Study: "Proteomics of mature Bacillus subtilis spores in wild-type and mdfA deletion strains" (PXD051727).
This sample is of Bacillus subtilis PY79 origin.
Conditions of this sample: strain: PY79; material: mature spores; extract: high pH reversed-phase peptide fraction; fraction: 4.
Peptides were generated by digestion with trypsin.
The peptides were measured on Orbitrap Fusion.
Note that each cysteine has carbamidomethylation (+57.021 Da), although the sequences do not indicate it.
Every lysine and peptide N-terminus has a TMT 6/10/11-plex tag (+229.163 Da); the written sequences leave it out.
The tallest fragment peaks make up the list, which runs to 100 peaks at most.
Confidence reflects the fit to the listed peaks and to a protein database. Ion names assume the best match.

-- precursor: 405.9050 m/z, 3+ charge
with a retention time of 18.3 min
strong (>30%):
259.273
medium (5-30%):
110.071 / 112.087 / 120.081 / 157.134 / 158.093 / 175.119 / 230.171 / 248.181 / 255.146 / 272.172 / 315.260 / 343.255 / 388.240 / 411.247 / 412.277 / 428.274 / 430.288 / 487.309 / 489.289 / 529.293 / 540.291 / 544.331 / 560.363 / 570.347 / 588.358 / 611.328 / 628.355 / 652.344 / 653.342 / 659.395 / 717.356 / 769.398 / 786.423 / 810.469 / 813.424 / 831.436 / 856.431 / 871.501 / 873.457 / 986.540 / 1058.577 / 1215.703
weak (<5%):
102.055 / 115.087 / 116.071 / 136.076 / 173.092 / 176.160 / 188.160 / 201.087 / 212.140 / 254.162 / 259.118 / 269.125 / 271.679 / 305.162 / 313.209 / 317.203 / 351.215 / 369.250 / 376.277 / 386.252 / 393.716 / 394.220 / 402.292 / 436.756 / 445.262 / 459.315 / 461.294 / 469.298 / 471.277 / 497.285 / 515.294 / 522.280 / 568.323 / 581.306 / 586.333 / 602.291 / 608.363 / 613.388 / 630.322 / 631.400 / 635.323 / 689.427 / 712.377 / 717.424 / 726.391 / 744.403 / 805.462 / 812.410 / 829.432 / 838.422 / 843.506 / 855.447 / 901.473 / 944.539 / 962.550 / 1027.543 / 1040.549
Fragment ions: 175.119 = y1 +R, 272.172 = y2 +P, 428.274 = y3 +R, 628.355 = y5 +AE, 786.423 = y7 +GT, 393.716 = y7(2+), 873.457 = y8 +S, 343.255 = b1 +L, 430.288 = b2 +S, 487.309 = b3 +G, 588.358 = b4 +T, 659.395 = b5 +A, 944.539 = b7 +ER, 158.093 = y1-NH3, 254.162 = y2-H2O, 255.146 = y2-NH3, 411.247 = y3-NH3, 540.291 = y4-NH3, 611.328 = y5-NH3, 712.377 = y6-NH3, 769.398 = y7-NH3, 855.447 = y8-H2O, 856.431 = y8-NH3, 412.277 = b2-H2O, 469.298 = b3-H2O, 570.347 = b4-H2O, 315.260 = a1, 402.292 = a2, 459.315 = a3, 560.363 = a4, 631.400 = a5, 1215.703 = prec, 102.055 = imm(E), 112.087 = imm(R-NH3), 230.171 = cleaved tag
Matches:
1. LSGTAERPR (firm)
Elemental formula: C48[13C]4H91N16[15N]O16
Precursor error: -0.2 ppm
Bond coverage: 8 of 8
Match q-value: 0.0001
From protein: Large ribosomal subunit protein uL18 (rplR, P46899)
Order not fixed by the main ion series: none